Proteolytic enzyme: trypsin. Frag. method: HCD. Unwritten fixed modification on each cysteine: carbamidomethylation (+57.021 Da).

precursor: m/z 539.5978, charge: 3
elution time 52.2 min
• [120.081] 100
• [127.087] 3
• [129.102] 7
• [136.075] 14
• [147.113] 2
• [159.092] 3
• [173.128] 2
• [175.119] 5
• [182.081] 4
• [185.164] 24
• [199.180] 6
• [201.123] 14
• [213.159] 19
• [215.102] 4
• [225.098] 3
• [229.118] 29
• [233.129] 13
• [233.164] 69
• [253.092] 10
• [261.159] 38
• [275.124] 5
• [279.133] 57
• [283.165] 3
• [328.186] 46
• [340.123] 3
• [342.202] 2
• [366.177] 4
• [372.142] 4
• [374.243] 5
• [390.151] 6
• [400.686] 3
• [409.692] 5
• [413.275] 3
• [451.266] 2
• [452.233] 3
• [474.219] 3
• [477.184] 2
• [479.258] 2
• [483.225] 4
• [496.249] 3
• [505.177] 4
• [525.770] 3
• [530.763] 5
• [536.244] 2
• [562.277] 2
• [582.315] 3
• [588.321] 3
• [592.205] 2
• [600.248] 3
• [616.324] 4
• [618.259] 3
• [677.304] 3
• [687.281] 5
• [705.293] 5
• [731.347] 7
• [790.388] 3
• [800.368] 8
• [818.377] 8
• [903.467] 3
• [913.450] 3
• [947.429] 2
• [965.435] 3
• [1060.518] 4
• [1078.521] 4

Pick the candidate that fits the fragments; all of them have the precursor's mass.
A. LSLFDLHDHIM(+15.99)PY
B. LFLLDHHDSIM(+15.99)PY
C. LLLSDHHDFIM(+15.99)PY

B = LFLLDHHDSIM(+15.99)PY.

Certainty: 0.95
Next best: LFILDHHDSLM(+15.99)PY (confidence 0.05)
Ions assigned (top candidate):
ion	m/z
immonium F	120.081
immonium Y	136.075
int SI-CO	173.128
y1	182.081
int SI	201.123
int DH-CO	225.098
int LD	229.118
a2	233.164
int DH	253.092
b2	261.159
int HH	275.124
y2	279.133
int HDS	340.123
int LLD	342.202
int LDH	366.177
b3	374.243
int DHH	390.151
int HHDS	477.184
int LLDH	479.258
b8²⁺	496.249
int DHHD	505.177
b9-H2O²⁺	530.763
b9-H2O	1060.518
b9	1078.521